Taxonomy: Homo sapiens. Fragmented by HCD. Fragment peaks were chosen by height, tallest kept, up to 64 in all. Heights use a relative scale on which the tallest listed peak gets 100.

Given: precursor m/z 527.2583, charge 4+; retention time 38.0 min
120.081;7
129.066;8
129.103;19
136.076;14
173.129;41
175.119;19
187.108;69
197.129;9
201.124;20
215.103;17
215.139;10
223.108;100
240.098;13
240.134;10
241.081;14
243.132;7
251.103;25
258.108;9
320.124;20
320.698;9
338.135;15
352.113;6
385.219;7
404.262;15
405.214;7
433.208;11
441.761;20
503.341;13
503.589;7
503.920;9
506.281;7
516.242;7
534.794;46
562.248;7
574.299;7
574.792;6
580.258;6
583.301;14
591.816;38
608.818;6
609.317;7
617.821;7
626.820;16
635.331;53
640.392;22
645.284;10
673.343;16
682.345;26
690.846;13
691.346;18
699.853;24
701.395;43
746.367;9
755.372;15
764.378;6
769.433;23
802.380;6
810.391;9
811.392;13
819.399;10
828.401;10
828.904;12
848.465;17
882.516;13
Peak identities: 136.076 -> immonium Y, 173.129 -> internal SL-CO, 175.119 -> y1, 201.124 -> internal SL, 215.139 -> internal LE-CO, 223.108 -> a2, 240.098 -> internal EQ-H2O, 243.132 -> internal LE, 251.103 -> b2, 258.108 -> internal EQ, 320.124 -> b3-H2O, 320.698 -> y5 2+, 338.135 -> b3, 385.219 -> y6 2+, 404.262 -> y3, 433.208 -> b4-H2O, 441.761 -> y7 2+, 506.281 -> y8 2+, 534.794 -> y9 2+, 562.248 -> b5-H2O, 580.258 -> b5, 583.301 -> y10-NH3 2+, 591.816 -> y10 2+, 626.820 -> y11-NH3 2+, 635.331 -> y11 2+, 640.392 -> y5, 690.846 -> y12-H2O 2+, 691.346 -> y12-NH3 2+, 699.853 -> y12 2+, 755.372 -> y13-NH3 2+, 769.433 -> y6, 819.399 -> y14-H2O 2+, 828.401 -> y14 2+, 828.904 -> y14 2+ iso1, 882.516 -> y7
Matches:
1) SYSLEQESNGEIEHVTKR [0.99]
Modifications: none; Precursor error: +0.7 ppm; Backbone bonds with an ion: 14 of 17; From protein: Condensin-2 complex subunit D3 (NCAPD3, P42695); Protein positions: 1394-1411; Species: Homo sapiens; Order not fixed by the main ion series: S1-Y2, H14-V15, T16-K17